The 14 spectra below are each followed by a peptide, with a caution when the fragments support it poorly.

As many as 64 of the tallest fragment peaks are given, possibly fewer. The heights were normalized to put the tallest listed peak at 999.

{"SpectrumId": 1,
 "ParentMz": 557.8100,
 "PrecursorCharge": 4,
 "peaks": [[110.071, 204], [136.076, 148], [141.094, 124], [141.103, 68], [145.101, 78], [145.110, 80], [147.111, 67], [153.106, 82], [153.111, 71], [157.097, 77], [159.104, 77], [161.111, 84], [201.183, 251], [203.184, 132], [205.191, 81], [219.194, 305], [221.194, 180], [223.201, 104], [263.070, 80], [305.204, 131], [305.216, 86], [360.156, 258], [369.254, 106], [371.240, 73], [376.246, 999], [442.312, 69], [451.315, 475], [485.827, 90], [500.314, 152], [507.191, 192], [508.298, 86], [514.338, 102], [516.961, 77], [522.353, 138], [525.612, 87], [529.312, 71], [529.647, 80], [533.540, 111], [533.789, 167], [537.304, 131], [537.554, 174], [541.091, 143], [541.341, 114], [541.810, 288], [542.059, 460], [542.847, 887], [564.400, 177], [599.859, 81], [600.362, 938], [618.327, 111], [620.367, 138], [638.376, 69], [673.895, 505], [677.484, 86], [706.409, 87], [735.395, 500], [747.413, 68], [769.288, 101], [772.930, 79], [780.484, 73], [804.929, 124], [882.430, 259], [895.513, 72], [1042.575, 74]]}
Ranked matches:
1. (itraq8)-APFDM(ox)FDGGSK(itraq8)K(itraq8) (prob. 99%)
Peak labels: 263.070 (int. DM(ox)), 305.216 (cleaved tag), 360.156 (int. PFD), 376.246 (b(1)+), 442.312 (y(2)++), 451.315 (y(1)+), 485.827 (y(3)++), 507.191 (int. PFDM(ox)), 514.338 (y(4)++), 541.810 (p-CH4SO++++), 542.059 (p-CH4SO++++ isotope), 542.847 (y(5)++), 600.362 (y(6)++), 618.327 (y(11)+++), 620.367 (b(3)+), 673.895 (y(7)++), 735.395 (b(4)+), 747.413 (y(8)++), 769.288 (int. PFDM(ox)FD), 772.930 (y(9)-CH4SO++), 804.929 (y(9)++), 882.430 (b(5)+)

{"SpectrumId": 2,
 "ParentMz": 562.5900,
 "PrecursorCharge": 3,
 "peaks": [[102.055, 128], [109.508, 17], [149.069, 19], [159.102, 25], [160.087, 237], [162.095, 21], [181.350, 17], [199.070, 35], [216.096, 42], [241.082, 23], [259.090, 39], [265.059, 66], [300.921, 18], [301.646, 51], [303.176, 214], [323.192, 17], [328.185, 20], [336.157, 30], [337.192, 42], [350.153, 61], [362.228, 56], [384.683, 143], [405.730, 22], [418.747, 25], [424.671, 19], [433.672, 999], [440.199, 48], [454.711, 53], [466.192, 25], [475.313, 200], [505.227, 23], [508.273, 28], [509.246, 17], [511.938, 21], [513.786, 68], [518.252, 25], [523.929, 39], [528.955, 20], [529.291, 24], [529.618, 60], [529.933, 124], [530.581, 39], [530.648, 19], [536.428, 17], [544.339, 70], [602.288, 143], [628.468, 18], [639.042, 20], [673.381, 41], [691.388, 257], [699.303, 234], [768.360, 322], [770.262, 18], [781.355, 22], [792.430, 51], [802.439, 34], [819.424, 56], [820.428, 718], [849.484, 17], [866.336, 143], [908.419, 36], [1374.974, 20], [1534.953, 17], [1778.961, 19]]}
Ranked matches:
1. (itraq8)-GLSEEPS(ph)PSDQR (prob. 99%)
Peak labels: 102.055 (imm. E), 241.082 (int. EE-H2O), 259.090 (int. EE), 265.059 (int. PS(ph)), 301.646 (y(5)++), 303.176 (y(2)+), 336.157 (y(6)-H3PO4++), 362.228 (b(1)+), 384.683 (y(7)-H3PO4++), 424.671 (y(7)-H2O++), 433.672 (y(7)++), 475.313 (b(2)+), 505.227 (y(4)+), 529.933 (p-H3PO4+++), 544.339 (b(3)-H2O+), 602.288 (y(5)+), 673.381 (b(4)-H2O+), 691.388 (b(4)+), 768.360 (y(7)-H3PO4+), 792.430 (a(5)+), 820.428 (b(5)+), 866.336 (y(7)+)

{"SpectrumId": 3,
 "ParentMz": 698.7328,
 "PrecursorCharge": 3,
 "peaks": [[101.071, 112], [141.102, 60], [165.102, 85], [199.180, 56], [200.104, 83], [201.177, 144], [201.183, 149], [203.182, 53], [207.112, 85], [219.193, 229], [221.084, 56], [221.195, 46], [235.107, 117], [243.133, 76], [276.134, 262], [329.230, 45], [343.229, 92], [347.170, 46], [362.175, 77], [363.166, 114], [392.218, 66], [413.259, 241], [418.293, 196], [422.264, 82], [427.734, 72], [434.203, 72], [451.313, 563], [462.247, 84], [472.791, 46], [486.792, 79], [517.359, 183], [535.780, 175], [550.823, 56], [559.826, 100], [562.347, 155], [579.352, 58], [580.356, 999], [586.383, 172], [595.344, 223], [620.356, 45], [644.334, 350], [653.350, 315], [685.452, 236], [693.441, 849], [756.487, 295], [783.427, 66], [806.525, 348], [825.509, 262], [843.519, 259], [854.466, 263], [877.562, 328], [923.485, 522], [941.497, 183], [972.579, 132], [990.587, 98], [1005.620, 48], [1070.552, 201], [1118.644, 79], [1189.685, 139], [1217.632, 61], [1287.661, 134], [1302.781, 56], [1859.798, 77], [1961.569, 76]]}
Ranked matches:
1. (itraq8)-IVS(ph)VASFQALLEK(itraq8) at M+1 (prob. 99%)
Peak labels: 101.071 (imm. Q), 200.104 (int. QA), 207.112 (int. SF-CO), 235.107 (int. SF), 243.133 (int. LE), 276.134 (int. FQ), 347.170 (int. FQA), 363.166 (int. SFQ), 418.293 (b(1)+), 434.203 (int. ASFQ), 451.313 (y(1)+), 517.359 (b(2)+), 562.347 (y(2)-H2O+), 580.356 (y(2)+), 586.383 (b(3)-H3PO4+), 620.356 (y(8)++), 685.452 (b(4)-H3PO4+), 693.441 (y(3)+), 756.487 (b(5)-H3PO4+), 783.427 (b(4)+), 806.525 (y(4)+), 843.519 (b(6)-H3PO4+), 854.466 (b(5)+), 877.562 (y(5)+), 923.485 (b(6)-H2O+), 941.497 (b(6)+), 990.587 (b(7)-H3PO4+), 1005.620 (y(6)+), 1070.552 (b(7)-H2O+), 1118.644 (b(8)-H3PO4+), 1189.685 (b(9)-H3PO4+), 1287.661 (b(9)+)

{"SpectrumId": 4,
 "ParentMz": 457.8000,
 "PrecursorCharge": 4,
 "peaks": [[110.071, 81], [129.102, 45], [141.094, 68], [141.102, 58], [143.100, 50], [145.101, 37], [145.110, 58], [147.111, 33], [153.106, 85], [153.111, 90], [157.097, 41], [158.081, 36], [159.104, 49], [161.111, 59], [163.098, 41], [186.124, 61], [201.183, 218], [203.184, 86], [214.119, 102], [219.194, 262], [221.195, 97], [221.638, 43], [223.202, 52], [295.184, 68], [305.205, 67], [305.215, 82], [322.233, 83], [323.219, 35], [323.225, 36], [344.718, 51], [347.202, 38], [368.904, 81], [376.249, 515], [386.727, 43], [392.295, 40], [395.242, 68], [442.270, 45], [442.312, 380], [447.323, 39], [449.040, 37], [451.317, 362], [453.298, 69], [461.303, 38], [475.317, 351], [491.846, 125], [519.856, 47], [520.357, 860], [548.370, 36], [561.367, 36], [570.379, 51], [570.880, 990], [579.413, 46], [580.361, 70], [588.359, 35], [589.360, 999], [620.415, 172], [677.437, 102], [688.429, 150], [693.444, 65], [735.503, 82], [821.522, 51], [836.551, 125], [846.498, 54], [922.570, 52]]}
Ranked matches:
1. (itraq8)-AVNVTGVK(itraq8)K(itraq8) (prob. 99%)
Peak labels: 129.102 (int. GV-CO), 157.097 (int. GV), 186.124 (int. VN-CO), 214.119 (int. VN), 305.215 (cleaved tag), 376.249 (b(1)+), 442.312 (y(2)++), 447.323 (a(2)+), 451.317 (y(1)+), 453.298 (p-H2O++++), 475.317 (b(2)+), 491.846 (y(3)++), 520.357 (y(4)++), 561.367 (a(3)+), 570.880 (y(5)++), 589.360 (b(3)+), 620.415 (y(6)++), 677.437 (y(7)++), 688.429 (b(4)+), 846.498 (b(6)+)

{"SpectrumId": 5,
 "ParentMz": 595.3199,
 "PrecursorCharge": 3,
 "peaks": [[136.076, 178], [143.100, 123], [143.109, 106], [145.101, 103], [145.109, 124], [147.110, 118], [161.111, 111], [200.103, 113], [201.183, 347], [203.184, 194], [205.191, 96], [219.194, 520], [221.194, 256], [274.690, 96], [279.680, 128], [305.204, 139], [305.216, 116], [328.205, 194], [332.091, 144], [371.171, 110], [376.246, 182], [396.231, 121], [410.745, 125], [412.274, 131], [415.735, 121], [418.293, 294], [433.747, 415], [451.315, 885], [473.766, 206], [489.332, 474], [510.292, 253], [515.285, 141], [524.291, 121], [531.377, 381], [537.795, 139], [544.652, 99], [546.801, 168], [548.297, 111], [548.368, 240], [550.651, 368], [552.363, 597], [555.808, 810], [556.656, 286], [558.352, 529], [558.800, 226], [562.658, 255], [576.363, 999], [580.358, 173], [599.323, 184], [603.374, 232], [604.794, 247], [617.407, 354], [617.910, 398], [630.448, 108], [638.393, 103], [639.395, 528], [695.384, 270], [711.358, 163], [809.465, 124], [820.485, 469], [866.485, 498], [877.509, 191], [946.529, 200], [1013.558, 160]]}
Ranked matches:
1. (itraq8)-ALSPFGS(ph)TSTK(itraq8) (prob. 90%)
2. (itraq8)-ALSPFGST(ph)STK(itraq8) (prob. 10%)
Peak labels under the best match: 305.216 (cleaved tag), 376.246 (b(1)+), 433.747 (y(6)-H3PO4++), 451.315 (y(1)+), 489.332 (b(2)+), 548.368 (a(3)+), 552.363 (y(2)+), 555.808 (y(8)-H3PO4++), 558.352 (b(3)-H2O+), 562.658 (p-H3PO4+++), 576.363 (b(3)+), 599.323 (y(9)-H3PO4++), 604.794 (y(8)++), 639.395 (y(3)+), 809.465 (y(5)-H3PO4+), 820.485 (b(5)+), 866.485 (y(6)-H3PO4+), 877.509 (b(6)+), 946.529 (b(7)-H3PO4+), 1013.558 (y(7)-H3PO4+)

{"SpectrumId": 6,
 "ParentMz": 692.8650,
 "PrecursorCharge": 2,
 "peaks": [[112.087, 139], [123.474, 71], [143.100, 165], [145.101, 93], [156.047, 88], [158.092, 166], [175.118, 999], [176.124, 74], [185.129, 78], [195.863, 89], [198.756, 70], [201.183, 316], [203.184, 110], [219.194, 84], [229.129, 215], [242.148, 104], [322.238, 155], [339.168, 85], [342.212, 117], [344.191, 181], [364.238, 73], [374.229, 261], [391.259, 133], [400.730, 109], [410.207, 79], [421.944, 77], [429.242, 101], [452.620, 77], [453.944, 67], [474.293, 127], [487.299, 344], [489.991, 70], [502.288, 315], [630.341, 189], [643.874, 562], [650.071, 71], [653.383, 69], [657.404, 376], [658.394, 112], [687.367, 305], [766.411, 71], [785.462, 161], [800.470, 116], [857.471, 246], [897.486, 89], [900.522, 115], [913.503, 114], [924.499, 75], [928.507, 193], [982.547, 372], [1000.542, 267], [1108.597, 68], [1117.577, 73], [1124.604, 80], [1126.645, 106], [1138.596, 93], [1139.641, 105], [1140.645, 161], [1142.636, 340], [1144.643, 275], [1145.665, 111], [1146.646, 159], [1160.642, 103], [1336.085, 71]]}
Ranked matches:
1. (itraq8)-S(ph)QQGLGALAR (prob. 99%)
Peak labels: 112.087 (imm. R-NH3), 158.092 (y(1)-NH3+), 175.118 (y(1)+), 176.124 (y(1)+ isotope), 185.129 (int. AL), 229.129 (y(2)-NH3+), 242.148 (int. LGA), 342.212 (y(3)-NH3+), 487.299 (y(5)+), 502.288 (b(2)-H3PO4+), 643.874 (p-H3PO4++), 657.404 (y(7)+), 687.367 (b(4)-H3PO4+), 785.462 (y(8)+), 857.471 (b(6)-H3PO4+), 928.507 (b(7)-H3PO4+)

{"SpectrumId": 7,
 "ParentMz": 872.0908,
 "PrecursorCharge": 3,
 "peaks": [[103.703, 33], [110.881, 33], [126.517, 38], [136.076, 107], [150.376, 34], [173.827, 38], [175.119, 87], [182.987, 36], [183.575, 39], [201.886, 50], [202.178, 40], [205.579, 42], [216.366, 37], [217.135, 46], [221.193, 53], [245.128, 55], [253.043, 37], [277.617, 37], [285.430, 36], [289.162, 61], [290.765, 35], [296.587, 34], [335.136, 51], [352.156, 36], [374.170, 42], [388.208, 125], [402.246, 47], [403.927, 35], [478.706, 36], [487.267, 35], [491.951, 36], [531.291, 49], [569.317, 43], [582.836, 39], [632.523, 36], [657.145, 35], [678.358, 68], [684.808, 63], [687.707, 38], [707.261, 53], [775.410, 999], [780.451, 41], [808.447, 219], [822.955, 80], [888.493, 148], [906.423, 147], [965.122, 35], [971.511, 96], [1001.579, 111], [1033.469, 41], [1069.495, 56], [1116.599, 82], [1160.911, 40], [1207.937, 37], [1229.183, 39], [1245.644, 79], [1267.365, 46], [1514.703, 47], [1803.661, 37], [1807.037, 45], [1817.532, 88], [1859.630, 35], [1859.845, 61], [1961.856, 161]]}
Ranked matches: none found

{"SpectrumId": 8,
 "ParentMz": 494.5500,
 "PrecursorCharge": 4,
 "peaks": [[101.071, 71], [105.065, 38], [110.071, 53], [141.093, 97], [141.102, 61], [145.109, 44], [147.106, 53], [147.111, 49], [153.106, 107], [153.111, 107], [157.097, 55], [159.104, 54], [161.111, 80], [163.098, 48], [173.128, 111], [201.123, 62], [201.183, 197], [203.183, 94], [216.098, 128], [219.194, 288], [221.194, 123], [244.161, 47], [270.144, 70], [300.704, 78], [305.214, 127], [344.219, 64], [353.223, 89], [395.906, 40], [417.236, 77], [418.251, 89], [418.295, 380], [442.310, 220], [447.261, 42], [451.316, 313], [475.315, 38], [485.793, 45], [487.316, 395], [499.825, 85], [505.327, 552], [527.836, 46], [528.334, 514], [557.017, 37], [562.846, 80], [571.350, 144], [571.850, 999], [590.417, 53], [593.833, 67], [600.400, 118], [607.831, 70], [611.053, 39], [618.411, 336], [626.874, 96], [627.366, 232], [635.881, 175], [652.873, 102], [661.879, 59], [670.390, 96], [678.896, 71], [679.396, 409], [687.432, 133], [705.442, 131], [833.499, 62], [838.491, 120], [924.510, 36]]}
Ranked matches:
1. (itraq8)-ISLSQSGDK(itraq8)K(itraq8) (prob. 99%)
Peak labels: 101.071 (imm. Q), 173.128 (int. SL-CO), 201.123 (int. SL), 216.098 (int. SQ), 305.214 (cleaved tag), 418.295 (b(1)+), 442.310 (y(2)++), 451.316 (y(1)+), 487.316 (b(2)-H2O+), 499.825 (y(3)++), 505.327 (b(2)+), 528.334 (y(4)++), 562.846 (y(5)-H2O++), 571.850 (y(5)++), 590.417 (a(3)+), 600.400 (b(3)-H2O+), 618.411 (b(3)+), 626.874 (y(6)-H2O++), 627.366 (y(6)-NH3++), 635.881 (y(6)++), 670.390 (y(7)-H2O++), 679.396 (y(7)++), 687.432 (b(4)-H2O+), 705.442 (b(4)+), 833.499 (b(5)+)

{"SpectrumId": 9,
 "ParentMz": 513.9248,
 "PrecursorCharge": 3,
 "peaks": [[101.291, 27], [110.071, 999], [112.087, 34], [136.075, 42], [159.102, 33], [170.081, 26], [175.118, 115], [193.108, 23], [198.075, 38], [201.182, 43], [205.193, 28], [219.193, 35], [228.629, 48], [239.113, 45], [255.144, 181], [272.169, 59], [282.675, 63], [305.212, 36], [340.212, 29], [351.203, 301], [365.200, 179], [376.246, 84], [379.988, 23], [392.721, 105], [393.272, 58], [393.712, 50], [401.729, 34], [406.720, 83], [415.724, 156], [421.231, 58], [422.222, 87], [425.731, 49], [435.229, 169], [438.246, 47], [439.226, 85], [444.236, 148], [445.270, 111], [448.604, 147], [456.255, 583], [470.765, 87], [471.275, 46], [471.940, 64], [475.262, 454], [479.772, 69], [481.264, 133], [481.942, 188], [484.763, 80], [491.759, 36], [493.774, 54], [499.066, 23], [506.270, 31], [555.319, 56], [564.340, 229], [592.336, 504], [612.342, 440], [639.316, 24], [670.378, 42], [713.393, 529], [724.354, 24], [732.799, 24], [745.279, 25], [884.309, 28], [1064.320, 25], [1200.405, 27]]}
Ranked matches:
1. (itraq8)-AS(ph)FHTGVPSPR (prob. 99%)
Peak labels: 110.071 (imm. H), 112.087 (imm. R-NH3), 175.118 (y(1)+), 228.629 (y(4)++), 239.113 (int. HT), 255.144 (y(2)-NH3+), 272.169 (y(2)+), 305.212 (cleaved tag), 365.200 (b(4)-H3PO4++), 376.246 (b(1)+), 415.724 (b(5)-H3PO4++), 425.731 (y(8)++), 438.246 (y(4)-H2O+), 439.226 (y(4)-NH3+), 444.236 (b(6)-H3PO4++), 445.270 (b(2)-H3PO4+), 456.255 (y(4)+), 481.264 (p-H3PO4+++), 493.774 (b(7)-H3PO4++), 555.319 (y(5)+), 592.336 (b(3)-H3PO4+), 612.342 (y(6)+), 713.393 (y(7)+)

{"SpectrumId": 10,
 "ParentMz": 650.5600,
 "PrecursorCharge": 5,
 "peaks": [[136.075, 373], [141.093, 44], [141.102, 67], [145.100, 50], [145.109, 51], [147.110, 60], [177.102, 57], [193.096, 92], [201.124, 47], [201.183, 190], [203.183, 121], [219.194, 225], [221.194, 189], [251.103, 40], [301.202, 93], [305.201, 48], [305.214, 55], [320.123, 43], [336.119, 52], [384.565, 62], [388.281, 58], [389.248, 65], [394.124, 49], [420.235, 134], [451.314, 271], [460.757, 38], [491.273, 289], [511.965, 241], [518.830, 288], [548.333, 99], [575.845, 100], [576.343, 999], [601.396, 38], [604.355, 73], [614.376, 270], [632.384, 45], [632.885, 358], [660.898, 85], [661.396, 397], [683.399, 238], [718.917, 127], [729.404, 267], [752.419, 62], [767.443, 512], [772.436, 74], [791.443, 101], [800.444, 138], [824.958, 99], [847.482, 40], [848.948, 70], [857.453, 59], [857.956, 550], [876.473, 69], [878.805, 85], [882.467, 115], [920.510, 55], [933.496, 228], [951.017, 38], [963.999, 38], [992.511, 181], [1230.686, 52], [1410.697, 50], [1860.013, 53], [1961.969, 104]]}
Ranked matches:
1. (itraq8)-DAIK(itraq8)DIGYDDPAK(itraq8)GFDYK(itraq8) at M+1 (prob. 99%)
Peak labels: 136.075 (imm. Y), 305.214 (cleaved tag), 320.123 (int. GFD), 336.119 (int. GYD), 394.124 (int. YDD), 420.235 (b(1)+), 451.314 (y(1)+), 491.273 (b(2)+), 511.965 (y(8)+++), 518.830 (b(4)++), 548.333 (int. K(itraq8)D), 576.343 (b(5)++), 601.396 (int. PAK(itraq8)), 604.355 (b(3)+), 614.376 (y(2)+), 632.885 (b(6)++), 661.396 (b(7)++), 683.399 (y(6)++), 718.917 (y(7)++), 729.404 (y(3)+), 752.419 (int. K(itraq8)GFD), 767.443 (y(8)++), 772.436 (b(13)+++), 791.443 (b(14)+++), 800.444 (b(9)++), 824.958 (y(9)++), 848.948 (b(10)-H2O++), 857.956 (b(10)++), 876.473 (y(4)+), 878.805 (b(16)+++), 882.467 (y(10)++), 920.510 (int. PAK(itraq8)GFD), 933.496 (y(5)+), 963.999 (y(11)++), 992.511 (y(12)++)

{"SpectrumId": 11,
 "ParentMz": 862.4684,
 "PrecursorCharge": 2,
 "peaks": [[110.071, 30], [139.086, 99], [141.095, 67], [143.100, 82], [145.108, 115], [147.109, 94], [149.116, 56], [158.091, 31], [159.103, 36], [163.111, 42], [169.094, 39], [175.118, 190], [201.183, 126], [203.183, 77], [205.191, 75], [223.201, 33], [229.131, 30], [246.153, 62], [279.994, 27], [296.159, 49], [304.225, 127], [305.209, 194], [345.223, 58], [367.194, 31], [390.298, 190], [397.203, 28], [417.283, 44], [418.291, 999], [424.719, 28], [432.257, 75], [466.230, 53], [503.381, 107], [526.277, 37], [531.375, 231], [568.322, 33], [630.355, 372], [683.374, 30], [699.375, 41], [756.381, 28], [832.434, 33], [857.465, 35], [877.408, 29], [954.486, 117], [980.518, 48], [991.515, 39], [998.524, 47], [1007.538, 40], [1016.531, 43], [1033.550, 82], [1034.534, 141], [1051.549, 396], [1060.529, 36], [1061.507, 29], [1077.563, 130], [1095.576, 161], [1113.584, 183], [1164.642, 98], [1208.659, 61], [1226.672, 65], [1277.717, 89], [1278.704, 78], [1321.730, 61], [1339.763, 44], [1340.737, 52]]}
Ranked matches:
1. (itraq8)-LLPPTTS(ph)PTSVAR (prob. 90%)
Peak labels: 158.091 (y(1)-NH3+), 175.118 (y(1)+), 229.131 (y(2)-NH3+), 246.153 (y(2)+), 296.159 (int. PPT), 305.209 (cleaved tag), 345.223 (y(3)+), 390.298 (a(1)+), 397.203 (int. PPTT), 418.291 (b(1)+), 432.257 (y(4)+), 503.381 (a(2)+), 531.375 (b(2)+), 630.355 (y(6)+), 699.375 (y(7)-H3PO4+), 998.524 (y(10)-H3PO4+), 1095.576 (y(11)-H3PO4+), 1208.659 (y(12)-H3PO4+)

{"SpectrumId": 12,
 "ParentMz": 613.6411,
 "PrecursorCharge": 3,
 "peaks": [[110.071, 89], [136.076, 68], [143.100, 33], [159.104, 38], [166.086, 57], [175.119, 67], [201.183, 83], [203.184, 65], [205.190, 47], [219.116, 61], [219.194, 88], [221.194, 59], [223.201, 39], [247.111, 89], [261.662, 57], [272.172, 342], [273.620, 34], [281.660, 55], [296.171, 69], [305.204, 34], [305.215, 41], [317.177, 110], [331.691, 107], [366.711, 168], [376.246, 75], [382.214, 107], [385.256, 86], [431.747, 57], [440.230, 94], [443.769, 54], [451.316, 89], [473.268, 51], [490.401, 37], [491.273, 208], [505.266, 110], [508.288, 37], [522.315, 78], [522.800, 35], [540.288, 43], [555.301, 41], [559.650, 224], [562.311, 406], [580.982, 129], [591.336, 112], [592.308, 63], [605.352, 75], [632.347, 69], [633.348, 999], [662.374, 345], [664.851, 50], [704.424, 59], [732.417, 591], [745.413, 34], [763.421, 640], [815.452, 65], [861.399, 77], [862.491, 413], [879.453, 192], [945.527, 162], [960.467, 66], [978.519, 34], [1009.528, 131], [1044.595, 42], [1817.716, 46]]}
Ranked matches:
1. (itraq8)-ADAAVM(ox)VTAS(ph)HLPR (prob. 99%)
Peak labels: 110.071 (imm. H), 175.119 (y(1)+), 219.116 (int. VM(ox)-CO), 247.111 (int. VM(ox)), 261.662 (y(4)++), 272.172 (y(2)+), 296.171 (y(5)-H3PO4++), 305.215 (cleaved tag), 331.691 (y(6)-H3PO4++), 376.246 (b(1)+), 382.214 (y(7)-H3PO4++), 385.256 (y(3)+), 431.747 (y(8)-H3PO4++), 473.268 (b(2)-H2O+), 491.273 (b(2)+), 505.266 (y(9)-H3PO4++), 522.315 (y(4)+), 562.311 (b(3)+), 580.982 (p-H3PO4+++), 591.336 (y(5)-H3PO4+), 592.308 (p-CH4SO+++), 605.352 (a(4)+), 633.348 (b(4)+), 662.374 (y(6)-H3PO4+), 704.424 (a(5)+), 732.417 (b(5)+), 763.421 (y(7)-H3PO4+), 815.452 (b(6)-CH4SO+), 861.399 (y(7)+), 862.491 (y(8)-H3PO4+), 879.453 (b(6)+), 960.467 (y(8)+), 978.519 (b(7)+), 1009.528 (y(9)-H3PO4+)

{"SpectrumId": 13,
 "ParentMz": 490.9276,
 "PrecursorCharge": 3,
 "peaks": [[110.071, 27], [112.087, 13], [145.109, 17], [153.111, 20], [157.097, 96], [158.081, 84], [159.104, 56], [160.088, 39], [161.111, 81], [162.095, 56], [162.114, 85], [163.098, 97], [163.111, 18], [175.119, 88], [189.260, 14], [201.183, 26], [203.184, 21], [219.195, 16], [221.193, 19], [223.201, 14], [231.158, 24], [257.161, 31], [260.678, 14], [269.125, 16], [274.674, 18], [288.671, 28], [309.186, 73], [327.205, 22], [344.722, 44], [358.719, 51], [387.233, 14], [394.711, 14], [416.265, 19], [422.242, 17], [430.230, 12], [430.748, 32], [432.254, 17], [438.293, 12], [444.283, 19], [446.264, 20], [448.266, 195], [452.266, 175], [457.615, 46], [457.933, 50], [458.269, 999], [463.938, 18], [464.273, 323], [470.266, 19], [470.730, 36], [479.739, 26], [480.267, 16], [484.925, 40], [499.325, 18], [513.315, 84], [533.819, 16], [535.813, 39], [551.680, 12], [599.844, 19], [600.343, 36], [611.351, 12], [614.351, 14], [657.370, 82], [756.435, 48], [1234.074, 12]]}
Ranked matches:
1. (itraq8)-RSS(ph)VGSPLQR (prob. 80%)
2. (itraq8)-RS(ph)SVGSPLQR (prob. 20%)
Peak labels under the best match: 112.087 (imm. R-NH3), 157.097 (int. VG), 175.119 (y(1)+), 231.158 (b(1)++), 257.161 (y(4)++), 274.674 (b(2)++), 309.186 (b(3)-H3PO4++), 358.719 (b(4)-H3PO4++), 387.233 (b(5)-H3PO4++), 416.265 (y(3)+), 430.748 (b(6)-H3PO4++), 458.269 (p-H3PO4+++), 470.730 (b(6)-H2O++), 479.739 (b(6)++), 484.925 (p-H2O+++), 513.315 (y(4)+), 535.813 (b(8)-H3PO4++), 599.844 (b(9)-H3PO4++), 600.343 (y(5)+), 657.370 (y(6)+), 756.435 (y(7)+)

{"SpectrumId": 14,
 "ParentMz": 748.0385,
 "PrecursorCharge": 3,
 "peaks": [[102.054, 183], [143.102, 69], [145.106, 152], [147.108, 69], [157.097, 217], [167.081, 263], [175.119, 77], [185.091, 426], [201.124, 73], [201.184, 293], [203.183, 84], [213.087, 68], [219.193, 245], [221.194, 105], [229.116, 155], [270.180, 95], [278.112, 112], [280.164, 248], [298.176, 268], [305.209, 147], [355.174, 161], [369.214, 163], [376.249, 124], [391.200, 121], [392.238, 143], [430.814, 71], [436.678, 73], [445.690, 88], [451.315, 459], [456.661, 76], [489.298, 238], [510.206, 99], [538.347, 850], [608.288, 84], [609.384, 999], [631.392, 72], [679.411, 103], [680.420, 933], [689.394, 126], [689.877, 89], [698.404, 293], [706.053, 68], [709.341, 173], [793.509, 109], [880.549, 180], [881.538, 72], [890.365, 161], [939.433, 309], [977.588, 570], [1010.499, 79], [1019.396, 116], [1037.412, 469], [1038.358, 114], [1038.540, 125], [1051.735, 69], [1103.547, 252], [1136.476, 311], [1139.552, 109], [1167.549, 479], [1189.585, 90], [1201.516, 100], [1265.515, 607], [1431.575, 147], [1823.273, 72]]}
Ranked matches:
1. (itraq8)-SM(ox)S(ph)TTEVEPSIAASK(itraq8) (prob. 85%)
2. (itraq8)-SM(ox)ST(ph)TEVEPSIAASK(itraq8) (prob. 10%)
Peak labels under the best match: 102.054 (imm. E), 157.097 (int. PS-CO), 167.081 (int. PS-H2O), 185.091 (int. PS), 201.124 (int. SI), 229.116 (int. EV), 280.164 (int. PSI-H2O), 298.176 (int. PSI), 305.209 (cleaved tag), 369.214 (int. PSIA), 392.238 (b(1)+), 451.315 (y(1)+), 489.298 (y(7)++), 538.347 (y(2)+), 609.384 (y(3)+), 680.420 (y(4)+), 709.341 (b(4)-H3PO4+), 793.509 (y(5)+), 890.365 (b(5)-H2O+), 939.433 (b(6)-H3PO4+), 977.588 (y(7)+), 1019.396 (b(6)-H2O+), 1037.412 (b(6)+), 1136.476 (b(7)+), 1167.549 (b(8)-H3PO4+), 1201.516 (b(8)-CH4SO+), 1265.515 (b(8)+)

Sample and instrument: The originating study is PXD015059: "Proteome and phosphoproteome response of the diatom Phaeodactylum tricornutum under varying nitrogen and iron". Sample source (organism): Phaeodactylum tricornutum. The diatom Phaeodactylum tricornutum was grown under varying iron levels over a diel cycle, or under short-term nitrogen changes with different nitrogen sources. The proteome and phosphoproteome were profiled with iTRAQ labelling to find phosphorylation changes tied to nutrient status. Recorded on LTQ Orbitrap Velos.